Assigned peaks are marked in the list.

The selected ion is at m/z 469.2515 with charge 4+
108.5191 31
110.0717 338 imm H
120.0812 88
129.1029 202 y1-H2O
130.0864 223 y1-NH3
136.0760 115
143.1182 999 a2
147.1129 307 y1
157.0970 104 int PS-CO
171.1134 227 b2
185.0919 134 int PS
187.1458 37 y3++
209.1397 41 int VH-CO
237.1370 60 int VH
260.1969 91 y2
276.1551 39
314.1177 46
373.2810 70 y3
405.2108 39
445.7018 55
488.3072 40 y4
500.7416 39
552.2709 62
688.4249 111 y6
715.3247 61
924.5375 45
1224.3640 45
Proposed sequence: AVPSM(+15.99)PDVHHVSLDLLK (0.90)
Calculated monoisotopic mass: 1872.9768 Da | Bonds covered: 6 of 16 | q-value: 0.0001 | From protein: Delta-aminolevulinic acid dehydratase (hemB, P30950) | Position in protein: 46-62 | Organism: Bacillus subtilis

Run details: Organism(s): Bacillus subtilis subsp. subtilis str. 168. Experimental condition: strain: 168. enzyme=trypsin. What were the spectra measured on? Q Exactive.